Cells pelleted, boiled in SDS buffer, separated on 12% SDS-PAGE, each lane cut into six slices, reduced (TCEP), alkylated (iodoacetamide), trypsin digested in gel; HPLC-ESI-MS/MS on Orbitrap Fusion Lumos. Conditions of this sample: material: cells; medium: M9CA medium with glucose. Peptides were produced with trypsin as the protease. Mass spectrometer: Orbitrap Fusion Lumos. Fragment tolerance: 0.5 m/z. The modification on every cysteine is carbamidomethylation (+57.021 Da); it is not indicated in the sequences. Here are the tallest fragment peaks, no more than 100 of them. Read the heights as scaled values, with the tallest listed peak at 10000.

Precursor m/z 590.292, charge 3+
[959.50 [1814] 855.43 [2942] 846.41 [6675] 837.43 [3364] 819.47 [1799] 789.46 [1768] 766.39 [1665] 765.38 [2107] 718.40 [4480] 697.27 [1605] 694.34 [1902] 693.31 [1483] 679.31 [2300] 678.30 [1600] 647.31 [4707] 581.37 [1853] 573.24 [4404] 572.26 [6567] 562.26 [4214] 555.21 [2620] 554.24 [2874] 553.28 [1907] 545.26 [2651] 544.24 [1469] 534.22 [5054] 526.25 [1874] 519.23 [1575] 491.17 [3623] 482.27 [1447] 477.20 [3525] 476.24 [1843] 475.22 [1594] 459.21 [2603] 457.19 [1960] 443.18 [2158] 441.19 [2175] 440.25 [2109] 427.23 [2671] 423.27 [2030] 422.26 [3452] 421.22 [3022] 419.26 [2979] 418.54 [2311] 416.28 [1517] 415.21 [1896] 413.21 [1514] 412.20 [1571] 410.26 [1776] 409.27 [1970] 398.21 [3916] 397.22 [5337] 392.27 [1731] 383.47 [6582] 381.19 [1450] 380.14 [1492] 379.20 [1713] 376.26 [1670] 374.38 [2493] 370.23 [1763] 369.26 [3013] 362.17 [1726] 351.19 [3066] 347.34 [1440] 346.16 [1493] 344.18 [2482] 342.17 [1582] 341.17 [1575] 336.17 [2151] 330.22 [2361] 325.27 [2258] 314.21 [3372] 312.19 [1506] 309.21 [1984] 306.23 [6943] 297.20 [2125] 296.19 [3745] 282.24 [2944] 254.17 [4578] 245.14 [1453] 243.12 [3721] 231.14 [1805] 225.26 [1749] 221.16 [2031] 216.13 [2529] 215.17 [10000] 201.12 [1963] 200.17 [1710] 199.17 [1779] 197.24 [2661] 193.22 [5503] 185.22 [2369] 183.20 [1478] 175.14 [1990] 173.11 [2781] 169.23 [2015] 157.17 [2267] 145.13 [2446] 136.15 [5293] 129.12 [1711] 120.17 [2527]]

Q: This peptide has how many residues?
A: Residues: 16.

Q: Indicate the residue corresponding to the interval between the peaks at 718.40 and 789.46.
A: Taking the difference yields 71.06, in agreement with alanine (A), residue mass 71.04.

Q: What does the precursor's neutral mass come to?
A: 1767.854 Da, i.e. (m/z − 1.00728) × 3.

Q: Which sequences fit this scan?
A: GYDMTELLGAALLDMR (confident)

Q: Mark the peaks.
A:
- 306.23: y2
- 846.41: y8
- 193.22: a2
- 136.15: imm. Y
- 534.22: y4
- 647.31: y5
- 718.40: y6
- 491.17: b9 2+
- 421.22: y3
- 336.17: b3
- 221.16: b2
- 175.14: y1
- 526.25: b10 2+
- 959.50: y9
- 789.46: y7
- 697.27: b6